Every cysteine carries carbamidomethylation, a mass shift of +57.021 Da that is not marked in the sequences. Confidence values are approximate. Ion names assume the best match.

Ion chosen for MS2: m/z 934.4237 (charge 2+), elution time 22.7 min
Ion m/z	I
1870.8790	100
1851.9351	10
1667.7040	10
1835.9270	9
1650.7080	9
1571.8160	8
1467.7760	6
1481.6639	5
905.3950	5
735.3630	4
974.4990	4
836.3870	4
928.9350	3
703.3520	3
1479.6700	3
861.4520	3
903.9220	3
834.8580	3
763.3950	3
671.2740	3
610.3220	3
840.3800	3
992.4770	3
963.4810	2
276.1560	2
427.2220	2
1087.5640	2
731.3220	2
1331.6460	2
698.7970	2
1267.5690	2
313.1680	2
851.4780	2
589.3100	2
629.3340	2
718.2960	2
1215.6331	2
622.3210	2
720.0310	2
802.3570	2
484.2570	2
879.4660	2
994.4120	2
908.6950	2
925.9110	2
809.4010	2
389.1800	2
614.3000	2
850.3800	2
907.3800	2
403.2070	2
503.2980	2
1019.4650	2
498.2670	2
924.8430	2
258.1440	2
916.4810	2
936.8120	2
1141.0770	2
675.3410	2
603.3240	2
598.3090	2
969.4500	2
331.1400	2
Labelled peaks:
  258.1440 b3
  389.1800 b4
  484.2570 b5-H2O
  589.3100 b6
  671.2740 y5
  703.3520 b7
  731.3220 y12-H2O^2
  850.3800 b8
  905.3950 y7
  925.9110 prec-NH3^2
  963.4810 b9
  1479.6700 y12
  1650.7080 y14-NH3
  1667.7040 y14
Peptide call: TVGMLSNM[Oxidation]ISFYDM[Oxidation]AR
Match confidence: 0.99
Modifications: oxidation on M8 and oxidation on M14; Chemical formula: C79H126N20O26S3; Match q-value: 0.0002; Species: Mus musculus; Stretches of unproven order: T1-V2, L5-S6, S10-F11, Y12-R16

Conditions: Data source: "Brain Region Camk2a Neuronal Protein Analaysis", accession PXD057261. The material is from Mus musculus. Recorded for this sample: extract: BONCAT-labelled protein enrichment (DBCO beads). Proteolysis was carried out with trypsin. Acquired on timsTOF Pro.